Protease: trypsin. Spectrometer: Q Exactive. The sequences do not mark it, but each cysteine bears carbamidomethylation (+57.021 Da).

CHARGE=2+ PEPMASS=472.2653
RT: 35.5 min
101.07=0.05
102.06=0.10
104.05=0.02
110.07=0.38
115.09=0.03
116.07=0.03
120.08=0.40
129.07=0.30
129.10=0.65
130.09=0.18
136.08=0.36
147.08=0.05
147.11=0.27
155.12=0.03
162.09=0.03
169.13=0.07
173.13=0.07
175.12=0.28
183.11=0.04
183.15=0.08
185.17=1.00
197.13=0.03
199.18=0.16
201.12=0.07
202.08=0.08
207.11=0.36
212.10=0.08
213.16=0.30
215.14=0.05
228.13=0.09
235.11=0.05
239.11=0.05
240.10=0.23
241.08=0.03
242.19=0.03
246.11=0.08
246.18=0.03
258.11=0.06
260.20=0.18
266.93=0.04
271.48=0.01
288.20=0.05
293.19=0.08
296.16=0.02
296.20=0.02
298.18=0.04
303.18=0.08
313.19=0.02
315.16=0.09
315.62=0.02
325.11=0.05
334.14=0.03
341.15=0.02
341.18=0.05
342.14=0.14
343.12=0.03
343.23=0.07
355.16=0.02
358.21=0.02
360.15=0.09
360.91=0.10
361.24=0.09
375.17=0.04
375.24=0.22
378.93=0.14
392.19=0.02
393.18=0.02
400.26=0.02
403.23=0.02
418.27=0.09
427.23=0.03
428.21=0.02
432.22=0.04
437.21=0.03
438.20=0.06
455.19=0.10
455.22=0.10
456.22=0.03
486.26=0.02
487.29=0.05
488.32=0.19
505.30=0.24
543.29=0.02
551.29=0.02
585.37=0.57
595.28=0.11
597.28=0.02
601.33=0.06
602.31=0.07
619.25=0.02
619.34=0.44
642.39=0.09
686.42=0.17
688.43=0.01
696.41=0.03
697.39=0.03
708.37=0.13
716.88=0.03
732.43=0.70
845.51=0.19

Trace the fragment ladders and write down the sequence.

Neutral mass 942.516 Da (precursor m/z 472.2653, 2+).

Reading the y ions from the C-terminus, with water plus a proton (19.018) as the start:
y1 175.12: +156.10 = R
y2 288.20: +113.08 = L/I
y3 375.24: +87.04 = S
y4 488.32: +113.08 = L/I
y5 585.37: +97.05 = P
y6 686.42: +101.05 = T
Subtracting the last y ion from MH+: 257.10 = possibly A + W, or C(+57.02) + P, or E + Q

b-ion ladder, read starting at the N-terminus, from a single proton (1.007):
b2 258.11: +257.10 = possibly A + W, or C(+57.02) + P, or E + Q
b4 456.22: +198.11 = possibly P + T

These singly charged ions give only part of the sequence: <257.10>TPLSLR. I and L are not distinguished.

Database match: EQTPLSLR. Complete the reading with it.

Gap 257.10 -> EQ (257.101)
Calculated mass 942.513 Da; observed 942.516 Da.

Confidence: almost certain
Fragment ions:
imm. Q	101.07
a1	102.06
y1	175.12
b2-18	240.10
b2-17	241.08
b2	258.11
y2	288.20
y5^2+	293.19
b3-18	341.15
y3-17	358.21
y3	375.24
a4	428.21
b4-18	438.20
b4	456.22
y4	488.32
b5-18	551.29
y5	585.37
y6	686.42
Probable second peptide in the scan: VLLNSGTLK (2+), giving y1 147.11, b2 213.16, y2 260.20, y3 361.24, y4 418.27, y5 505.30, y6 619.34, y7 732.43, y8 845.51